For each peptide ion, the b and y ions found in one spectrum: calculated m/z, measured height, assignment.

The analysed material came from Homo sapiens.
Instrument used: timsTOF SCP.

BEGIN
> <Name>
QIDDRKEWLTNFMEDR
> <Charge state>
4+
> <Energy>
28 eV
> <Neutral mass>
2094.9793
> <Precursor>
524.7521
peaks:
    290.146 | 39 [y2]
    357.177 | 48 [b3]
    419.188 | 84 [y3]
    550.229 | 100 [y4]
    643.330 | 32 [b10++]
    697.297 | 25 [y5]
    700.352 | 38 [b11++]
    756.400 | 34 [b6]
    811.340 | 13 [y6]
    870.412 | 41 [y13++]
    912.388 | 17 [y7]
    961.441 | 17 [b15++]
END

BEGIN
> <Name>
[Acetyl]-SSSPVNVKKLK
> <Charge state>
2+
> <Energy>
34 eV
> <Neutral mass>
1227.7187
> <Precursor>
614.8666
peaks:
    260.197 | 66 [y2]
    304.114 | 37 [b3]
    388.292 | 29 [y3]
    401.167 | 100 [b4]
    516.387 | 52 [y4]
    615.455 | 40 [y5]
    713.346 | 10 [b7]
    729.498 | 63 [y6]
    828.567 | 55 [y7]
    925.619 | 91 [y8]
    1082.620 | 27 [b10]
    1099.683 | 21 [y10]
END

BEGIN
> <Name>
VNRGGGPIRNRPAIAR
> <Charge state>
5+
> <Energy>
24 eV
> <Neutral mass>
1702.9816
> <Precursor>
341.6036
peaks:
    246.156 | 76 [y2]
    359.240 | 73 [y3]
    370.220 | 100 [b3]
    399.241 | 83 [y7++]
    430.277 | 82 [y4]
    511.286 | 42 [b10++]
    527.330 | 75 [y5]
    541.284 | 21 [b6]
    765.442 | 48 [b15++]
END

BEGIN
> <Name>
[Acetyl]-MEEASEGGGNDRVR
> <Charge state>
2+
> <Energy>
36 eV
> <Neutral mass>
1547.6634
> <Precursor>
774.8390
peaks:
    303.101 | 100 [b2]
    430.288 | 28 [y3]
    432.144 | 49 [b3]
    503.181 | 46 [b4]
    590.213 | 61 [b5]
    659.358 | 39 [y5]
    773.401 | 84 [y7]
    830.423 | 53 [y8]
END

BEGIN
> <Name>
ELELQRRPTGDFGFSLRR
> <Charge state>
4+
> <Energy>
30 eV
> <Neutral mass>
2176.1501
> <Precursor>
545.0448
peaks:
    243.134 | 40 [b2]
    441.751 | 100 [y7++]
    444.304 | 31 [y3]
    463.264 | 52 [b7++]
    485.261 | 37 [b4]
    499.264 | 27 [y8++]
    527.775 | 37 [y9++]
    531.336 | 91 [y4]
    578.299 | 28 [y10++]
    626.825 | 50 [y11++]
    648.339 | 47 [b11++]
    678.405 | 23 [y5]
    704.876 | 43 [y12++]
    750.384 | 30 [b13++]
    769.420 | 34 [b6]
    823.918 | 32 [b14++]
END

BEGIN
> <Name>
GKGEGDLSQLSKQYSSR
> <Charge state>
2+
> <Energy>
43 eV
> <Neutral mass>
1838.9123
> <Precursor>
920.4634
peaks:
    349.183 | 47 [y3]
    512.246 | 29 [y4]
    544.236 | 71 [b6]
    640.305 | 38 [y5]
    657.320 | 32 [b7]
    744.352 | 39 [b8]
    768.400 | 29 [y6]
    855.432 | 100 [y7]
    872.411 | 43 [b9]
    968.516 | 42 [y8]
    1096.575 | 35 [y9]
END

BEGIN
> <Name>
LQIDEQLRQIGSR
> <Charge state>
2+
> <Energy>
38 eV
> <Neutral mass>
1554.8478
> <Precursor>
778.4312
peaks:
    242.150 | 64 [b2]
    319.172 | 53 [y3]
    432.257 | 91 [y4]
    470.261 | 100 [b4]
    560.315 | 73 [y5]
    599.304 | 56 [b5]
    727.362 | 31 [b6]
    1237.690 | 11 [b10]
END

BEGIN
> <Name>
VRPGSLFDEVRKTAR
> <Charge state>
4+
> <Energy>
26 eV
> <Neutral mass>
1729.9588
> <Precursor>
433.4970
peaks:
    256.177 | 44 [b2]
    305.687 | 58 [b6++]
    347.204 | 32 [y3]
    365.738 | 100 [y6++]
    410.251 | 71 [b4]
    430.259 | 76 [y7++]
    475.299 | 45 [y4]
    487.773 | 91 [y8++]
    497.283 | 52 [b5]
    561.307 | 83 [y9++]
    610.367 | 50 [b6]
    617.849 | 58 [y10++]
    661.365 | 23 [y11++]
    689.875 | 58 [y12++]
    1378.744 | 8 [y12]
END

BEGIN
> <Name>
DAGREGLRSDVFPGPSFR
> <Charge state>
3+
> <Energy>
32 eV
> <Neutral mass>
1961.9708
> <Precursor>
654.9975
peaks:
    265.122 | 18 [b5++]
    322.187 | 17 [y2]
    330.677 | 41 [y6++]
    350.175 | 34 [b7++]
    404.211 | 54 [y7++]
    428.225 | 43 [b8++]
    471.741 | 65 [b9++]
    506.272 | 14 [y4]
    529.237 | 30 [b5]
    529.255 | 64 [b10++]
    563.294 | 100 [y5]
    578.789 | 29 [b11++]
    586.258 | 43 [b6]
    632.825 | 53 [y11++]
    652.323 | 85 [b12++]
    660.346 | 35 [y6]
    699.342 | 14 [b7]
    717.878 | 38 [y13++]
    729.360 | 92 [b14++]
    807.415 | 38 [y7]
    821.403 | 55 [b16++]
    855.443 | 40 [b8]
    906.483 | 35 [y8]
    1108.542 | 17 [y10]
END

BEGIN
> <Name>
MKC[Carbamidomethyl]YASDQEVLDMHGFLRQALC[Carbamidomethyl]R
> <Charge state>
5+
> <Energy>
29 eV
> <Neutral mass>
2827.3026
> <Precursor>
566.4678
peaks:
    260.143 | 70 [b2]
    335.150 | 38 [y2]
    402.219 | 89 [y6++]
    420.173 | 85 [b3]
    519.271 | 59 [y4]
    532.295 | 61 [y8++]
    560.806 | 77 [y9++]
    583.237 | 90 [b4]
    629.335 | 95 [y10++]
    647.329 | 82 [y5]
    654.274 | 95 [b5]
    694.856 | 34 [y11++]
    741.306 | 77 [b6]
    752.369 | 92 [y12++]
    803.430 | 14 [y6]
    808.911 | 34 [y13++]
    856.333 | 70 [b7]
    858.445 | 100 [y14++]
END

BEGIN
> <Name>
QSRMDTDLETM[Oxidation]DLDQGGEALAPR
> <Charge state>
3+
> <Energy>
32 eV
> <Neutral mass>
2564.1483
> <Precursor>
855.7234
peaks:
    272.172 | 75 [y2]
    343.209 | 92 [y3]
    449.741 | 49 [y9++]
    456.293 | 56 [y4]
    527.330 | 62 [y5]
    563.796 | 94 [y11++]
    713.394 | 30 [y7]
    720.292 | 36 [b12++]
    745.351 | 87 [y14++]
    770.416 | 99 [y8]
    776.835 | 62 [b13++]
    834.341 | 12 [b7]
    834.348 | 65 [b14++]
    866.415 | 86 [y16++]
    898.377 | 75 [b15++]
    898.474 | 78 [y9]
    1013.501 | 13 [y10]
    1076.468 | 27 [b9]
    1126.585 | 47 [y11]
    1147.499 | 100 [b21++]
END

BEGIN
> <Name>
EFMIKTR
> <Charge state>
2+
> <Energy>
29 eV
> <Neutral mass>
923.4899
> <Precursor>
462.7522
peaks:
    276.167 | 37 [y2]
    277.118 | 39 [b2]
    404.262 | 100 [y3]
    517.346 | 65 [y4]
    521.243 | 46 [b4]
    648.386 | 41 [y5]
    795.455 | 39 [y6]
END

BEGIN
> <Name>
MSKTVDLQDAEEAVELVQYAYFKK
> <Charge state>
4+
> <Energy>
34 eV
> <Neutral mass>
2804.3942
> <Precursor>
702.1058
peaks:
    347.175 | 26 [b3]
    422.276 | 62 [y3]
    448.222 | 47 [b4]
    452.234 | 85 [b8++]
    509.747 | 85 [b9++]
    523.787 | 86 [y8++]
    545.266 | 47 [b10++]
    580.329 | 26 [y9++]
    585.340 | 77 [y4]
    656.377 | 49 [y5]
    662.318 | 100 [b6]
    709.827 | 69 [b13++]
    729.903 | 57 [y12++]
    775.402 | 64 [b7]
    794.424 | 82 [y13++]
    819.440 | 35 [y6]
    947.499 | 77 [y7]
    1046.567 | 48 [y8]
    1159.651 | 37 [y9]
END

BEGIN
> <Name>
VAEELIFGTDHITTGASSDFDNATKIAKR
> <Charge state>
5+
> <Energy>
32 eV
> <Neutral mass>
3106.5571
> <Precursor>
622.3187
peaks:
    300.155 | 62 [b3]
    374.251 | 85 [y3]
    451.283 | 45 [y8++]
    487.335 | 39 [y4]
    508.796 | 70 [y9++]
    542.282 | 21 [b5]
    582.330 | 100 [y10++]
    615.430 | 62 [y5]
    639.844 | 53 [y11++]
    655.366 | 28 [b6]
    683.360 | 83 [y12++]
    716.478 | 16 [y6]
    787.515 | 38 [y7]
    790.905 | 47 [y15++]
    792.899 | 40 [b15++]
    802.435 | 82 [b7]
    891.953 | 47 [y17++]
    1016.585 | 32 [y9]
    1153.572 | 8 [y22++]
END